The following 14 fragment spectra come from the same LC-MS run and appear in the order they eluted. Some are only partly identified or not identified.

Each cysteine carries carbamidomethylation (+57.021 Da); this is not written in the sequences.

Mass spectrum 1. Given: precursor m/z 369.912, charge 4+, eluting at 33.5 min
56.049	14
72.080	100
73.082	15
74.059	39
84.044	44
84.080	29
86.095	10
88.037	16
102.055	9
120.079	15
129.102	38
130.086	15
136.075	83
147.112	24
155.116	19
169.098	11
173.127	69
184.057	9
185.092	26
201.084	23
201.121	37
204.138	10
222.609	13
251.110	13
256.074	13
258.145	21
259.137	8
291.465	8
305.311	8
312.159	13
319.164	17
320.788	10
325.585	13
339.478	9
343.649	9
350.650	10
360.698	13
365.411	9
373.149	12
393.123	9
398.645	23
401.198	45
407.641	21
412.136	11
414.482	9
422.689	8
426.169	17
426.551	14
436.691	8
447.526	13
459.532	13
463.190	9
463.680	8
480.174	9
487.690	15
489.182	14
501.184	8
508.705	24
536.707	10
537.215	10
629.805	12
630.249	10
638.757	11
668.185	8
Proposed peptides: unidentified

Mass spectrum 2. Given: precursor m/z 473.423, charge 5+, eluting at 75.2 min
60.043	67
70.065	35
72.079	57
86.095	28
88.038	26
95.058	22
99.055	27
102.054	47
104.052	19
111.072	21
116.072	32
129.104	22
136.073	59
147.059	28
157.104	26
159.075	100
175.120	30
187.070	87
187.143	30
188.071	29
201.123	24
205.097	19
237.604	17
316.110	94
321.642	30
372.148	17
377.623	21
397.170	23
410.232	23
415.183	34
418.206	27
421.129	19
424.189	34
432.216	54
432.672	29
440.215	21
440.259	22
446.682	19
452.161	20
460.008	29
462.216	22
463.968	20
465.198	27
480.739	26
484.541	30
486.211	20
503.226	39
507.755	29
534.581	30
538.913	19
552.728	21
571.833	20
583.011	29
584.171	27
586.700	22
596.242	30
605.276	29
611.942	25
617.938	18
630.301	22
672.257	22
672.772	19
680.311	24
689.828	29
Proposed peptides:
1. DAEVVETIHVPGAYDSPLAADR with a calcium ion in place of two protons (+37.947 Da); the site is not settled, probability 30%
Annotated peaks:
  60.043 immonium S
  70.065 immonium P
  72.079 immonium V
  86.095 immonium L/I
  88.038 a1+
  102.054 immonium E
  136.073 immonium Y
  159.075 a2+
  175.120 y1+
  187.070 b2+
  188.071 b2+ isotope
  316.110 b3+
  397.170 b4-H2O+
  415.183 b4+
  432.216 y4+
  432.672 y8-H2O++

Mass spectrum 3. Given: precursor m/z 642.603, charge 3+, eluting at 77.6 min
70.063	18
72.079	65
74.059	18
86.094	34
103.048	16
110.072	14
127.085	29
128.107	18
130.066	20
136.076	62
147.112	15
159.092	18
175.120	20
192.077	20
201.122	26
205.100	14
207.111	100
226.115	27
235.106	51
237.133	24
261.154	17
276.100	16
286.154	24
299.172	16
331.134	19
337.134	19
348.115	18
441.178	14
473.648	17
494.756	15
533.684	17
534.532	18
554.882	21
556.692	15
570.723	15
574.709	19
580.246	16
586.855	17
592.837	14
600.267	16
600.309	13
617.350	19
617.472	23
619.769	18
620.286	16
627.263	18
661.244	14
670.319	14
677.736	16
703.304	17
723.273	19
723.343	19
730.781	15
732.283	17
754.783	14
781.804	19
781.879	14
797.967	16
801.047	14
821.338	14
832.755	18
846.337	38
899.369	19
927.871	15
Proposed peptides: no confident match

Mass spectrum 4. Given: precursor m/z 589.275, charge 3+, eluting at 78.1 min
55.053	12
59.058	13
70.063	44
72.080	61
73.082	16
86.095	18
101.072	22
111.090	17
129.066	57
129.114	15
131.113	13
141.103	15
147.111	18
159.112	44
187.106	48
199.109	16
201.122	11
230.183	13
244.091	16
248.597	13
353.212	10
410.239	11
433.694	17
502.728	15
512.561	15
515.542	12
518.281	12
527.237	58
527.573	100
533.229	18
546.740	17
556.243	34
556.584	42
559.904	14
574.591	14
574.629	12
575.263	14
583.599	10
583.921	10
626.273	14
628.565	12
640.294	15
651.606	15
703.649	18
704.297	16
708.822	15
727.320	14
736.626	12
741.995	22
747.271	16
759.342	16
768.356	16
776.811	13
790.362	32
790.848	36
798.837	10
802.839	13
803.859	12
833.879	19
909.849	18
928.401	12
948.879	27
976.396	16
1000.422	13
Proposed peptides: unknown

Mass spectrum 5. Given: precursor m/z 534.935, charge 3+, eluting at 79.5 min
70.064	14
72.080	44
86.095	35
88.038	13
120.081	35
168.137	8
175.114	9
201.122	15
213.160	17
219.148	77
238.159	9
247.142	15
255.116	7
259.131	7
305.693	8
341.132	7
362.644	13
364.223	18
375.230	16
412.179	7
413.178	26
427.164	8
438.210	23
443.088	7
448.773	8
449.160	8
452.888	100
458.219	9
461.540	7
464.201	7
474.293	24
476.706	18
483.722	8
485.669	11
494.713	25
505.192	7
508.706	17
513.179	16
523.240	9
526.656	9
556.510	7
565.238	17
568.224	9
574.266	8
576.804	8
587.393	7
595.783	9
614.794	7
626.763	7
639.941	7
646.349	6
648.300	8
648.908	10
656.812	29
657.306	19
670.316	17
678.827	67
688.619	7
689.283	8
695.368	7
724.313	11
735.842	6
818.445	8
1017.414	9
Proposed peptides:
1. FVPLDNEYLVVTR with a potassium ion in place of a proton (+37.956 Da); the site is not settled, probability 35%
Annotated peaks:
  70.064 immonium P
  72.080 immonium V
  86.095 immonium L/I
  120.081 immonium F
  175.114 y1+
  219.148 a2+
  247.142 b2+
  375.230 y3+
  452.888 y11+++
  474.293 y4+
  565.238 y9-NH3++
  587.393 y5+
  670.316 y11-NH3++
  678.827 y11++
  724.313 b6+

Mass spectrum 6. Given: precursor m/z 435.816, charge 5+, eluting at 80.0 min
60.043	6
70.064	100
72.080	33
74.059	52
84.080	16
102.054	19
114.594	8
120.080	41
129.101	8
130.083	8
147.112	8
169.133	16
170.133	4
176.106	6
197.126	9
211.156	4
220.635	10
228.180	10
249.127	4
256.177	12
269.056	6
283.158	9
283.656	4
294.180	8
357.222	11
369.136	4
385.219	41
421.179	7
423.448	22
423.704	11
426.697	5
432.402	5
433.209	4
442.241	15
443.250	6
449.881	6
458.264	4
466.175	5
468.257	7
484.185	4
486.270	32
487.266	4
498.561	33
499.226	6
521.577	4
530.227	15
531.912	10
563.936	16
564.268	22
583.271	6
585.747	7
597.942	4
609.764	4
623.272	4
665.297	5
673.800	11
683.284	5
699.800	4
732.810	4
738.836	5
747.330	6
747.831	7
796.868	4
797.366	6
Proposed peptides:
1. RVETPVFTSVGNVVNDEFK with a potassium ion in place of a proton (+37.956 Da); the site is not settled, probability 90%
Protein: ABC transporter (HFX_1477, I3R4M5); Residues: 303-321
Annotated peaks:
  60.043 immonium S
  70.064 immonium P
  72.080 immonium V
  74.059 y1++
  84.080 immonium K-NH3
  102.054 immonium E
  120.080 b2-NH3++
  129.101 y1-H2O+
  147.112 y1+
  169.133 int(PV-CO)
  197.126 int(PV)
  228.180 a2+
  256.177 b2+
  283.158 b5-H2O++
  294.180 y2+
  357.222 a3+
  385.219 b3+
  432.402 precursor-NH3^5
  468.257 b4-H2O+
  486.270 b4+
  530.227 y9++
  623.272 y11++
  665.297 y12-NH3++
  673.800 y12++
  747.330 y13++
  747.831 y13++ isotope
  796.868 y14++
  797.366 y14++ isotope

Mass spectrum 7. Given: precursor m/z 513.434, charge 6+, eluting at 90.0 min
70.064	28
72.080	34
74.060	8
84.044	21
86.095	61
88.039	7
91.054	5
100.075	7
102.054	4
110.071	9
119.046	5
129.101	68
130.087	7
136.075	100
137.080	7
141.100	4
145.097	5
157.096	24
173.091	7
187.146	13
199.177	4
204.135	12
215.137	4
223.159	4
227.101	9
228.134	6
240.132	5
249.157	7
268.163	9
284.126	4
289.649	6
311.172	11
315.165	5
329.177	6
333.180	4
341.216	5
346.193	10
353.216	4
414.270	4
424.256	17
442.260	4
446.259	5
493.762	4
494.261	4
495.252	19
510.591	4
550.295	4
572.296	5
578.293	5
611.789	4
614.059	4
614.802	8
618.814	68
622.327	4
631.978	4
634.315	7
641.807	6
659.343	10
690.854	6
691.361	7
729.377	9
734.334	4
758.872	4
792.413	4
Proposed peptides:
1. GVATLYPETIHIVTLADTGVEKPADLEGK with a potassium ion in place of a proton (+37.956 Da); the site is not settled, probability 40%
Annotated peaks:
  70.064 immonium P
  72.080 immonium V
  74.060 y1++
  84.044 immonium E-H2O
  86.095 immonium L/I
  88.039 immonium D
  102.054 immonium E
  110.071 immonium H
  129.101 a2+
  130.087 y1-NH3+
  136.075 immonium Y
  137.080 immonium Y isotope
  145.097 int(AT-CO)
  157.096 b2+
  173.091 int(AT)
  204.135 y2+
  215.137 int(TL)
  227.101 int(PE)
  228.134 b3+
  311.172 b4-H2O+
  315.165 y3-H2O+
  329.177 b4+
  333.180 y3+
  414.270 a5+
  424.256 b5-H2O+
  442.260 b5+
  446.259 y4+
  493.762 y9++
  494.261 y9++ isotope
  510.591 precursor-NH3^6
  578.293 int(PETIH)
  622.327 y12++
  729.377 y7+
  734.334 y14++

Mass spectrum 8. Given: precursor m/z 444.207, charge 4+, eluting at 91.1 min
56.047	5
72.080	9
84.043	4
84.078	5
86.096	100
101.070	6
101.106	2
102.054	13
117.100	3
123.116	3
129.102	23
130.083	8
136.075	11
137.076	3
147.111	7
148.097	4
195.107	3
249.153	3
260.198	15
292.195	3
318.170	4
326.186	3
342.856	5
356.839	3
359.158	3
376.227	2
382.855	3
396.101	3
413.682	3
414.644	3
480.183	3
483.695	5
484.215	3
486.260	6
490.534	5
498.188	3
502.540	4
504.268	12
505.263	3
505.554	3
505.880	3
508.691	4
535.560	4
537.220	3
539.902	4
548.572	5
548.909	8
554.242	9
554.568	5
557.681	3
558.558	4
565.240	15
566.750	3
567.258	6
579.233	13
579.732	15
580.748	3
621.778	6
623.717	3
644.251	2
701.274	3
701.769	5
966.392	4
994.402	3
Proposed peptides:
1. IGVQEDWGAYIEDLK with a calcium ion in place of two protons (+37.947 Da) (unlocalised), probability 40%
Annotated peaks:
  72.080 immonium V
  84.043 immonium E-H2O
  86.096 immonium L/I
  101.070 immonium Q
  102.054 immonium E
  129.102 y1-H2O+
  136.075 immonium Y
  137.076 immonium Y isotope
  147.111 y1+
  260.198 y2+
  486.260 y4-H2O+
  504.268 y4+
  565.240 b5+
  994.402 b9+

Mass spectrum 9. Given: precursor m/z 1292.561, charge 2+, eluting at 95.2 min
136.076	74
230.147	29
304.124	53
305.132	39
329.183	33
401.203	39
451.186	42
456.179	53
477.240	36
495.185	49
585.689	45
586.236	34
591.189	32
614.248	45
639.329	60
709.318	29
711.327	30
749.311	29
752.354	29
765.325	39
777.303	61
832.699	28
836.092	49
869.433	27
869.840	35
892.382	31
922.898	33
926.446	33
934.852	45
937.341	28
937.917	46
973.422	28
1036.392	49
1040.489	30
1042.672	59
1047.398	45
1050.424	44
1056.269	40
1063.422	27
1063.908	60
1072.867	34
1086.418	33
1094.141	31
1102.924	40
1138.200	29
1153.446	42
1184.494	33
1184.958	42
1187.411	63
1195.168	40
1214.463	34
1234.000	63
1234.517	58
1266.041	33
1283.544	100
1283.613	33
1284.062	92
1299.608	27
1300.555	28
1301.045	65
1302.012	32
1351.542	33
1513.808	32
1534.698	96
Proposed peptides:
1. GTYEYYCIPHEMNGMVGTIEVV with a sodium ion in place of a proton (+21.982 Da) (unlocalised), probability 90%
Protein: Copper-binding plastocyanin like protein (pcy, I3R9L7); Residues: 152-173
Annotated peaks:
  136.076 immonium Y
  304.124 b3-H2O+
  451.186 b4+
  614.248 b5+
  639.329 y6+
  749.311 a6+
  777.303 b6+
  869.433 y8+
  926.446 y9+
  937.341 b7+
  1040.489 y10+
  1050.424 b8+
  1184.494 b20++
  1234.000 b21++
  1283.544 precursor-H2O++
  1284.062 precursor-NH3++
  1534.698 y14+

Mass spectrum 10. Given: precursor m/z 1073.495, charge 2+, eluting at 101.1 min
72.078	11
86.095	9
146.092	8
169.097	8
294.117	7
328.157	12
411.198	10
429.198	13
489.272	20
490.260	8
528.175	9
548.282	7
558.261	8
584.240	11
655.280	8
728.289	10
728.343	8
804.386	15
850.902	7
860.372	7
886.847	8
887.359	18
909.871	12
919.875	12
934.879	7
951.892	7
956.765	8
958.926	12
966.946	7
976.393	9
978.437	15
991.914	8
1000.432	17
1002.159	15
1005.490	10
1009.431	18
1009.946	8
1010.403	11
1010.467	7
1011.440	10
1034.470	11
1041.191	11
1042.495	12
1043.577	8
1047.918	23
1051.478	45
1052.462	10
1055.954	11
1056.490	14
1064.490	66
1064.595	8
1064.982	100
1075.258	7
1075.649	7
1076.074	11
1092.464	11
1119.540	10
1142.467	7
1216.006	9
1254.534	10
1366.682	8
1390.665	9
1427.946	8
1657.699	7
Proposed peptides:
1. VNNTFDSVLNTVWEDNLK and a calcium ion in place of two protons (+37.947 Da), position not fixed by the fragments, probability 40%
Annotated peaks:
  72.078 immonium V
  86.095 immonium L/I
  328.157 b3+
  411.198 b4-H2O+
  489.272 y4+
  558.261 b5-H2O+
  804.386 y6+
  966.946 y16++
  1010.403 b9-H2O+
  1064.490 precursor-H2O++
  1064.982 precursor-NH3++
  1142.467 b10+
  1657.699 b14+

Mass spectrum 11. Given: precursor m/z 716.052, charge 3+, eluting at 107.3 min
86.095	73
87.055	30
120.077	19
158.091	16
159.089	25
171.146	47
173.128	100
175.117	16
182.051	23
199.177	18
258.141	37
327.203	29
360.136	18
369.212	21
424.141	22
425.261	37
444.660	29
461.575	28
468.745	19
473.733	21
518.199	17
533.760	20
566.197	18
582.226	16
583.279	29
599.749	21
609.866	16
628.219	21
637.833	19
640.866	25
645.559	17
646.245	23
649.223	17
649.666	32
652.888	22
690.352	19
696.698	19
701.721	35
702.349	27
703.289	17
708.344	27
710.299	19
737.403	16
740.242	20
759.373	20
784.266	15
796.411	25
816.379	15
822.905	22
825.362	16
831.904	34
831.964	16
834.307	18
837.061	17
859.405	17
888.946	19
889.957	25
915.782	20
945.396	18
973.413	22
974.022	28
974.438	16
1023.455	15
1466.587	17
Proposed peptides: none found

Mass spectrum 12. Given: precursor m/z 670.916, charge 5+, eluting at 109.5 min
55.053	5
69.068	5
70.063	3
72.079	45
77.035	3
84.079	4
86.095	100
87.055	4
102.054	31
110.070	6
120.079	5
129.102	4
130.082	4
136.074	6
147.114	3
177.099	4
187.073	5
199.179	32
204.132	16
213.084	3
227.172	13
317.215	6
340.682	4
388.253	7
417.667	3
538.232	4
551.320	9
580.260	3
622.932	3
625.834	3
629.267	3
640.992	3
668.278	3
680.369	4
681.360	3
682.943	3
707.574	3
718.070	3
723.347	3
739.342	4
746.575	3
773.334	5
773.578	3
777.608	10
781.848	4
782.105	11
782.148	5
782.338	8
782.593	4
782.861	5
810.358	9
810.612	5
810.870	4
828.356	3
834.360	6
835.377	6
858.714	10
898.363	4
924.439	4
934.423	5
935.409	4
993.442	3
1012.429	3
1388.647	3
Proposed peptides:
1. ILEEGEEARDELVAEAEDHIDDAVEYAIGK, carrying a sodium ion in place of a proton (+21.982 Da) at an undetermined site, probability 40%
Annotated peaks:
  72.079 immonium V
  84.079 immonium K-NH3
  86.095 immonium L/I
  102.054 immonium E
  110.070 immonium H
  129.102 y1-H2O+
  136.074 immonium Y
  147.114 y1+
  199.179 a2+
  204.132 y2+
  227.172 b2+
  317.215 y3+
  340.682 y6++
  388.253 y4+
  551.320 y5+
  680.369 y6+
  723.347 y13++
  782.338 b7-H2O+
  834.360 b22+++
  934.423 y17++

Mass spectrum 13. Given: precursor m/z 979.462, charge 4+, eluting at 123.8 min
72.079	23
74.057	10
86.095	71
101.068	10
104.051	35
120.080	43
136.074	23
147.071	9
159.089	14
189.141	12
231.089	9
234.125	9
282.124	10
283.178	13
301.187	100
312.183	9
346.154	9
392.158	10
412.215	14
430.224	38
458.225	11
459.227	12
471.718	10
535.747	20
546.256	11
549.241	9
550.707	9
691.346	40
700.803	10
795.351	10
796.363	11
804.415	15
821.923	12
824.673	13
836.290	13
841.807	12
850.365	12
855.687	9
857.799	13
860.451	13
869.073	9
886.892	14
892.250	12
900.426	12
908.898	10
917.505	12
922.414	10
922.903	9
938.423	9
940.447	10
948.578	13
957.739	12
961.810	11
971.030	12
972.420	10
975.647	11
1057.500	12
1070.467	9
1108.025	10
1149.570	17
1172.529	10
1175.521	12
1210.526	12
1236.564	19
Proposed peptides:
1. GSHSPTLDFQNDTSGEVAK(+43.01)VTEQM(+15.99)YDTLINFEPGK, probability 35%
Annotated peaks:
  72.079 immonium V
  86.095 immonium L/I
  104.051 immonium M
  120.080 immonium F
  136.074 immonium Y
  282.124 b3+
  283.178 y3-H2O+
  301.187 y3+
  412.215 y4-H2O+
  430.224 y4+
  458.225 int(VTEQ)
  471.718 b9++
  535.747 b10++
  549.241 b6-H2O+
  691.346 y6+
  700.803 b13++
  795.351 b8+
  804.415 y7+
  886.892 b17++
  917.505 y8+
  922.414 b18++
  1057.500 b20++
  1108.025 b21++
  1172.529 b22++
  1236.564 b23++

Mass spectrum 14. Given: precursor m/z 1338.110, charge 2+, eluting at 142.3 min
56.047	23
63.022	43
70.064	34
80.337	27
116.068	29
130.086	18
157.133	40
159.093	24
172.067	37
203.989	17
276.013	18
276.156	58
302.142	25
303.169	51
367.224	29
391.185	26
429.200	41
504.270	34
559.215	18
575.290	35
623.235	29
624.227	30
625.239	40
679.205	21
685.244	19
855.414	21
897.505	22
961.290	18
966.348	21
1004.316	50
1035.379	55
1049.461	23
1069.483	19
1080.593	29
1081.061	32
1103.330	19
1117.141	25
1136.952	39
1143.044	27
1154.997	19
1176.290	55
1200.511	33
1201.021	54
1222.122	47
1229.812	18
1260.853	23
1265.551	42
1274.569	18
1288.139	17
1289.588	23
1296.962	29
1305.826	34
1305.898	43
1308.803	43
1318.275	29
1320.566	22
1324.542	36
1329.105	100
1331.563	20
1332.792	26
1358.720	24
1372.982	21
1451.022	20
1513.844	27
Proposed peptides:
1. TGGYEDDLDVVDISELIVEALDEK with a calcium ion in place of two protons (+37.947 Da); the site is not settled, probability 40%
Annotated peaks:
  130.086 y1-NH3+
  276.156 y2+
  391.185 y3+
  504.270 y4+
  623.235 b6+
  855.414 y15++
  1329.105 precursor-H2O++
  1358.720 y12+

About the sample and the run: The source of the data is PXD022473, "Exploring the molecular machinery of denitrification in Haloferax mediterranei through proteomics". Taxon: Haloferax mediterranei ATCC 33500. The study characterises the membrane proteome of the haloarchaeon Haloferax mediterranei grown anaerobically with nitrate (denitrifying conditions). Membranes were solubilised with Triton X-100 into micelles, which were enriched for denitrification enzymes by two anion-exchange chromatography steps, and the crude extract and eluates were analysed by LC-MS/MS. Sample details: strain: R-4 (ATCC 33500); material: membrane fraction (detergent micelles); genotype: wild type; treatment: anaerobic with 50 mM nitrate (denitrifying); time: 6 days anaerobic incubation; medium: 20% salt water with 0.5% yeast extract; extract: Triton X-100 solubilised membrane proteins; method: reversed-phase peptide LC, positive ESI QTOF, Auto MS/MS. Enzymatic digestion was performed using trypsin. Fragmentation = CID.